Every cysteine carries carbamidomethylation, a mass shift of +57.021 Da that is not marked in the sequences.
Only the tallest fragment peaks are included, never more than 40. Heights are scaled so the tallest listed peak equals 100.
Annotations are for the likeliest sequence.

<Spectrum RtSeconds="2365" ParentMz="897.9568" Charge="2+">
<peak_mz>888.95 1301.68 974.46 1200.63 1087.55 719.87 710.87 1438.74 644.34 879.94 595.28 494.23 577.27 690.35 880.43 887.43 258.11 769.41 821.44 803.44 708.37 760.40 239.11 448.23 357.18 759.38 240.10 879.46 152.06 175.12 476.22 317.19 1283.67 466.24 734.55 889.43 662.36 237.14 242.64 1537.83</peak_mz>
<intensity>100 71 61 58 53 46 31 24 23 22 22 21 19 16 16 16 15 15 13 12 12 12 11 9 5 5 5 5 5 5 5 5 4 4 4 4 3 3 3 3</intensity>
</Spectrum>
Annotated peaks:
  175.12 y1
  237.14 int. VH
  239.11 int. HT
  240.10 b2-H2O
  258.11 b2
  317.19 y3
  357.18 b3
  466.24 a4
  476.22 b4-H2O
  494.23 b4
  577.27 b5-H2O
  595.28 b5
  644.34 y6
  690.35 b6-H2O
  708.37 b6
  710.87 y13-H2O(2+)
  719.87 y13(2+)
  759.38 y7
  760.40 y14-H2O(2+)
  769.41 y14(2+)
  803.44 b7-H2O
  821.44 b7
  887.43 y8
  888.95 prec-H2O(2+)
  974.46 y9
  1087.55 y10
  1200.63 y11
  1283.67 y12-H2O
  1301.68 y12
  1438.74 y13
Proposed peptide: EQVHTLLSQDQAQAAR (near certain, 99%)
Mods: none
Molecular formula: C74H123N25O27
Theoretical neutral mass: 1793.9020 Da
Intensity explained: 90%
Bond coverage: 11 of 15
Protein match: Cytoskeleton-associated protein 4 (CKAP4, Q07065)
Measured neutral mass: 1793.899 Da

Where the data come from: Material from Homo sapiens was analysed. Which fragmentation method? HCD.